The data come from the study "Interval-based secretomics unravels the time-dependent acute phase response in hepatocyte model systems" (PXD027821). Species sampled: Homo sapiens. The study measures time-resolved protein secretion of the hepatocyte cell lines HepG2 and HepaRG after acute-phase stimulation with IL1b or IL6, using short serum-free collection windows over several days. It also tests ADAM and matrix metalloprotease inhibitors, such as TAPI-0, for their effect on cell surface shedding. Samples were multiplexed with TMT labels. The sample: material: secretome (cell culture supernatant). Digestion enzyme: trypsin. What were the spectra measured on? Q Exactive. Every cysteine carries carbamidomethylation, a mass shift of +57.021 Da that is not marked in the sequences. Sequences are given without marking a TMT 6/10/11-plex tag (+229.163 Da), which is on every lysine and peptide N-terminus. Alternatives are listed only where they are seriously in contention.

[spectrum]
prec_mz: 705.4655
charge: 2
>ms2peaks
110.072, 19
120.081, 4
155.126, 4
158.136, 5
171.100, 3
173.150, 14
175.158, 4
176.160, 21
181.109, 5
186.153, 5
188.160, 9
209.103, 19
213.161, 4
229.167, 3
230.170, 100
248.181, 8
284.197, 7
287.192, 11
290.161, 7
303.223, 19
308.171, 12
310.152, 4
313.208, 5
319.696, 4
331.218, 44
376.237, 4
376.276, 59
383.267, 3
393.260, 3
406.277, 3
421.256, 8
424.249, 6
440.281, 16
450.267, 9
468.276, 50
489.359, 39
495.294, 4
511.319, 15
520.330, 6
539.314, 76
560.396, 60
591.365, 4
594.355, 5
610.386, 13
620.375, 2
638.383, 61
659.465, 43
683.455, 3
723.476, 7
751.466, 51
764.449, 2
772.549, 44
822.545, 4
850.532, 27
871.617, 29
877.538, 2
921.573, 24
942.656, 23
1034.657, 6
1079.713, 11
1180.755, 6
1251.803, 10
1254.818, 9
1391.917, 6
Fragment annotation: y1 376.276, y2 489.359, y3 560.396, y4 659.465, y5 772.549, y6 871.617, y7 942.656, y8 1079.713, b1 331.218, b2 468.276, b3 539.314, b4 638.383, b4^2+ 319.696, b5 751.466, b5^2+ 376.237, b6 850.532, b7 921.573, b8 1034.657, b2-H2O 450.267, b4-H2O 620.375, a1 303.223, a2 440.281, a3 511.319, a4 610.386, a5 723.476, a6 822.545, internal HA-CO 181.109, internal HA 209.103, internal VL 213.161, internal AVL 284.197, internal HAV 308.171, internal AVLV 383.267, internal HAVL 421.256, H immonium 110.072, intact tag 230.170
Best match: THAVLVALK
Confidence: 99%
Lower-ranked matches: nothing close
PTMs: only the fixed ones
Formula: C60[13C]8H118N14[15N]2O15
Theoretical neutral mass: 1408.9172 Da
Precursor mass error: -0.5 ppm
Share of listed intensity explained: 84%
Bond coverage: 8 of 8
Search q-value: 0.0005
Source protein: Proteasome subunit alpha type-1 (PSMA1, P25786)
Protein positions: 42-50
Taxon: Homo sapiens
Order taken from the database: none